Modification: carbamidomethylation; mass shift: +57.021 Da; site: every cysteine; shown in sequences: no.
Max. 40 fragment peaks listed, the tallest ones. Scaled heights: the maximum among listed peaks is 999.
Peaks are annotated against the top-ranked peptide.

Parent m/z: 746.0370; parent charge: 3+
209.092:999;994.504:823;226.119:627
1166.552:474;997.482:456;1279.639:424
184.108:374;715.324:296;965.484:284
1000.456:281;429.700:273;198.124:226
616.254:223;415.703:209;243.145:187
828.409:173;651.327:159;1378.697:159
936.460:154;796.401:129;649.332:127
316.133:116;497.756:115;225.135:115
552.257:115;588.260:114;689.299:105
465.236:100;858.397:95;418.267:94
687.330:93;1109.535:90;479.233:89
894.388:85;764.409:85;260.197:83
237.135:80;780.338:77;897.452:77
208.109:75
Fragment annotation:
994.50 y9
226.12 b2-NH3
1166.55 y11
997.48 y18(2+)
1279.64 y12
715.32 internal PAM(ox)YHV
965.48 y18-CH4SO(2+)
429.70 b7(2+)
616.25 internal PAM(ox)YH
243.15 b2
1378.70 y13
796.40 y7
649.33 y6
316.13 internal PAM(ox)
497.76 y9(2+)
225.14 b2-H2O
858.40 b7
418.27 y4
1109.54 y10
479.23 b8(2+)
260.20 y2
237.14 internal HV
897.45 y8
Matches: {"NKPAM(ox)YHVIGDPTFCASAIK": "very strong"}
Mods: oxidation on M5; Theoretical neutral mass: 2235.0816 Da; Error: +3.4 ppm; Bonds covered: 11 of 19; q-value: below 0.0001; Source protein: Branched-chain amino acid ABC transporter, amino acid-binding protein (FRAAL3527, Q0RJZ0); Protein positions: 266-285; Neutral mass: 2235.089 Da; Residues whose order the peaks leave open: N1-K2, P3-H7, C15-A16, S17-A18, I19-K20

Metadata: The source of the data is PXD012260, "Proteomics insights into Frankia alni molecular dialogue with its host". The sample was taken from Frankia alni ACN14a. Proteomic profiling of the nitrogen-fixing actinobacterium Frankia alni ACN14a to define proteins involved in its molecular dialogue with its actinorhizal plant host. Proteins briefly run into SDS-PAGE, excised as a single band, trypsin-digested; peptides analysed by nanoLC-MS/MS on a Q Exactive HF. Recorded for this sample: strain: ACN14a. Digestion was done with trypsin.